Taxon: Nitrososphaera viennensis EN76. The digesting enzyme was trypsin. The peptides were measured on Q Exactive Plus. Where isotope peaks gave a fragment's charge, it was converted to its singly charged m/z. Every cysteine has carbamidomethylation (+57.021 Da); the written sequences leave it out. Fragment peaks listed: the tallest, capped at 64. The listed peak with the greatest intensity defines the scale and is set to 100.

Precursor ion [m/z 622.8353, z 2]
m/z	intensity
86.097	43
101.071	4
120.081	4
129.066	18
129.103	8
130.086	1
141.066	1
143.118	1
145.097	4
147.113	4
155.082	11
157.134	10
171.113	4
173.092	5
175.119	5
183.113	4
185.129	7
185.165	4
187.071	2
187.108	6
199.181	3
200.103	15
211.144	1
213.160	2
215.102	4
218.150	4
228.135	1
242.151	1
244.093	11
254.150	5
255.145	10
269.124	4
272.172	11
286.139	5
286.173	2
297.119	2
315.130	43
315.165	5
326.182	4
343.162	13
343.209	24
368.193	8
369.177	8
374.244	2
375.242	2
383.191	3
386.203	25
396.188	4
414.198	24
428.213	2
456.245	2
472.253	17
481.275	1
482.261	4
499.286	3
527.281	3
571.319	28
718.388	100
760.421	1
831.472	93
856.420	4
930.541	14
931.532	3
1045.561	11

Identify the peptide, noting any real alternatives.
#1 AGADVIFVEAPR 99%

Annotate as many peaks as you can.
86.097: imm L/I, 101.071: a2, 120.081: imm F, 129.066: b2, 175.119: y1, 185.165: int. VI-CO, 187.071: int. AD, 187.108: int. DV-CO, 200.103: b3, 213.160: int. VI, 215.102: int. DV, 244.093: int. GAD, 255.145: y2-NH3, 272.172: y2, 286.139: int. ADV, 297.119: b4-H2O, 315.130: b4, 326.182: y3-NH3, 343.162: int. GADV, 343.209: y3, 386.203: a5, 396.188: b5-H2O, 414.198: b5, 472.253: y4, 499.286: a6, 527.281: b6, 571.319: y5, 718.388: y6, 831.472: y7, 930.541: y8, 1045.561: y9

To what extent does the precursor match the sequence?
Theoretical m/z 622.8353; mass error 0.0 ppm.

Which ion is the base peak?
The signal at m/z 718.388 is annotated y6: the last 6 residues (FVEAPR), charge 1+.

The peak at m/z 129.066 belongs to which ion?
The peak at m/z 129.066 belongs to b2, i.e. the first 2 residues (AG), charge 1+.